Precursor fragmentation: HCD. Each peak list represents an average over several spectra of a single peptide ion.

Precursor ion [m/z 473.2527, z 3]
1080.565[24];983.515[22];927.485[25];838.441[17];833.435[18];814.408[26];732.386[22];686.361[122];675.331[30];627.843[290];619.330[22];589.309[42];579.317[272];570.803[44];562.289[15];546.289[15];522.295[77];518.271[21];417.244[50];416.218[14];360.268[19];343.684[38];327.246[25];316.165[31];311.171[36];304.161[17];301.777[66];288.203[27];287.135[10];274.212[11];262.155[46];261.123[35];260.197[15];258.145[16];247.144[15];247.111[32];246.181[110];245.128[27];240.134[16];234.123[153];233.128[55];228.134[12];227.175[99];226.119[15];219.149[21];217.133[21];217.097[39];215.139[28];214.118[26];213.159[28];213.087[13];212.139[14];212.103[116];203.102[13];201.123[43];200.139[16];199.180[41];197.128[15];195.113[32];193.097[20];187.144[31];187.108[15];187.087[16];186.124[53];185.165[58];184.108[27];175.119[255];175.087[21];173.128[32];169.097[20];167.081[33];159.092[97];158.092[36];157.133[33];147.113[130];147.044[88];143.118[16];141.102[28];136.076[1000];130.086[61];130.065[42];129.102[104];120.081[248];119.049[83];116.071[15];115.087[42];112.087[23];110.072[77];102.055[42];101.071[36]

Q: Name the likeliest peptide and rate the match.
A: YPNVIREEIER
Est. probability: 99%

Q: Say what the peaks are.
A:
ion	m/z
immonium E	102.06
immonium R-NH3	112.09
immonium Y	136.08
y1-NH3	158.09
y1	175.12
internal-PN-CO	184.11
internal-VI-CO	185.17
internal-NV-CO	186.12
internal-PN	212.10
internal-VI	213.16
internal-NV	214.12
a2	233.13
b2	261.12
y2-NH3	287.14
y2	304.16
internal-PNV	311.17
y6^2	416.22
y3	417.24
y8^2	522.30
y4	546.29
y9-NH3^2	570.80
y9^2	579.32
y10-NH3^2	619.33
y10^2	627.84
y5	675.33
y6-NH3	814.41
y7-NH3	927.49

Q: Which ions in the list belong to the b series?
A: b2.

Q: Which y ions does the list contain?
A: y1, y2, y3, y4, y5, y6, y8, y9 and y10.

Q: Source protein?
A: Lysine-sensitive aspartokinase 3 (lysC, P08660), residues 80 to 90.

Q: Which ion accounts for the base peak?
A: The peak at m/z 136.076 comes from immonium Y, that is, the immonium ion of tyrosine.